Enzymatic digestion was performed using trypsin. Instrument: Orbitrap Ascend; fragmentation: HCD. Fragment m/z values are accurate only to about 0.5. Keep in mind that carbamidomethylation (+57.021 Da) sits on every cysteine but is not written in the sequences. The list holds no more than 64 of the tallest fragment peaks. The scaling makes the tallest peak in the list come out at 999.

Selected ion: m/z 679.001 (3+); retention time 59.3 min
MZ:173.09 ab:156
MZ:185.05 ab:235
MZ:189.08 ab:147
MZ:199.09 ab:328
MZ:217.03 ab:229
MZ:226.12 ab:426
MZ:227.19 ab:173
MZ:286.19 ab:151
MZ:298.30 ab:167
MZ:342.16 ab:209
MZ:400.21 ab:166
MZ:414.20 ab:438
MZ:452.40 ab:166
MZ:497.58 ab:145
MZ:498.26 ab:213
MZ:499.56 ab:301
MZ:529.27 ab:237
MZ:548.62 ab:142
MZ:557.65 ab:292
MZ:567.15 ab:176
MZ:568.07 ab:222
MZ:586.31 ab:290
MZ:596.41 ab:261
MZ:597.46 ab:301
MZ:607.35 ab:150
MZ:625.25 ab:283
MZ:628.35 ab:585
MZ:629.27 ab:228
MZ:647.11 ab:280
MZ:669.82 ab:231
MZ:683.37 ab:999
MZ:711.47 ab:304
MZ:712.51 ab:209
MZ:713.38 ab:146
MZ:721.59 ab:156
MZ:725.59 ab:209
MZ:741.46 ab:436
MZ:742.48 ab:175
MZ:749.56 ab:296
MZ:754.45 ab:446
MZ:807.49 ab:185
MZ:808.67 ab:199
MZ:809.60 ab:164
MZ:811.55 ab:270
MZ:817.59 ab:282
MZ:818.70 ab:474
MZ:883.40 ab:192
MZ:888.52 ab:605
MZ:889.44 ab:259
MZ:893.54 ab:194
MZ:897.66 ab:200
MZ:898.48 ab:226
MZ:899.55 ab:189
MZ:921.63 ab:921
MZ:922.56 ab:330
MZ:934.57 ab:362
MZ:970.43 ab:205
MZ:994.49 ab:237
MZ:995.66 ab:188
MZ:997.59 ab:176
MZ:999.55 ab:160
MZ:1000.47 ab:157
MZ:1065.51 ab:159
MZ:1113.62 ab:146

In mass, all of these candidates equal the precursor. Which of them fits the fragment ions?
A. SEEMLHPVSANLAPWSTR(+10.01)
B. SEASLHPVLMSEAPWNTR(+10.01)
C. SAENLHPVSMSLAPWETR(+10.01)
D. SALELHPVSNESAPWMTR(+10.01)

Answer: B, SEASLHPVLMSEAPWNTR(+10.01).

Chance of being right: 99%
Marked peaks: 185.05: y1 | 286.19: y2 | 400.21: y3 | 586.31: y4 | 683.37: y5 | 342.16: y5++ | 754.45: y6 | 883.40: y7 | 970.43: y8 | 217.03: b2 | 625.25: b6 | 934.57: b9 | 1065.51: b10 | 725.59: b14++ | 818.70: b15++ | 199.09: b2-H2O | 189.08: a2 | 607.35: b6-H2O or y16+++